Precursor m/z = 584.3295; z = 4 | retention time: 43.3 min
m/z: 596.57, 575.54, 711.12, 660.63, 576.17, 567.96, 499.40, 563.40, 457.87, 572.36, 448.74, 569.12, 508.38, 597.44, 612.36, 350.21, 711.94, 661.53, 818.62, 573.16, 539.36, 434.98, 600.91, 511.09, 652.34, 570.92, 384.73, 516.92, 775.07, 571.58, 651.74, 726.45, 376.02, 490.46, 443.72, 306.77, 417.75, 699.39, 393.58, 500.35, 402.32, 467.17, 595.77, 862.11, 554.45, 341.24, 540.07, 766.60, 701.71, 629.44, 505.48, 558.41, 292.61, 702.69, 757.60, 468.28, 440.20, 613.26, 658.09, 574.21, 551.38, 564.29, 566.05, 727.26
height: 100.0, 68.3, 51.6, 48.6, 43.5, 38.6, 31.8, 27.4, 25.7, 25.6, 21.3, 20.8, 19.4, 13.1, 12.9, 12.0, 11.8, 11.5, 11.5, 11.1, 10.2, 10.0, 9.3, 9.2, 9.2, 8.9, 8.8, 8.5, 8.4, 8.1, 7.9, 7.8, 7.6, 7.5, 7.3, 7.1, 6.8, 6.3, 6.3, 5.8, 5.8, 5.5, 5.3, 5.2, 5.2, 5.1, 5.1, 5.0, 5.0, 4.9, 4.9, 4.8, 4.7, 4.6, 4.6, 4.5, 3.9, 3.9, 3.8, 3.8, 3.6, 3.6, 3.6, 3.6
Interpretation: [TMT6plex]-ASSHSSQTQGGGSVTK[TMT6plex]K[TMT6plex], 0.99
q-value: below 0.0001
Observed mass: 2333.289 Da
Residues the ladder does not order: A1-H4, G12-K17
Explained peaks: b5++ = 350.21, b7++ = 457.87, b8-H2O++ = 499.40, b8++ = 508.38, y5++ or y11-H2O+++ = 511.09, y6++ = 539.36, b9-H2O++ = 563.40, y7++ = 567.96, b9++ = 572.36, y8++ = 596.57, b10++ = 600.91, b4 = 612.36, b4 isotope = 613.26, b11++ = 629.44, y9++ = 660.63, b5 = 699.39, y10++ = 711.12, y11++ = 775.07, y12++ = 818.62, y13++ = 862.11

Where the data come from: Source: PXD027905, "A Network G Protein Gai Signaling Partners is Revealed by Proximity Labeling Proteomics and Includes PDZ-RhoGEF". Sampled organism(s): Homo sapiens. Digestion of the proteins employed trypsin. The instrument was Orbitrap Fusion, and the fragmentation method was CID. The fragment scans are low resolution (about ±0.5 m/z).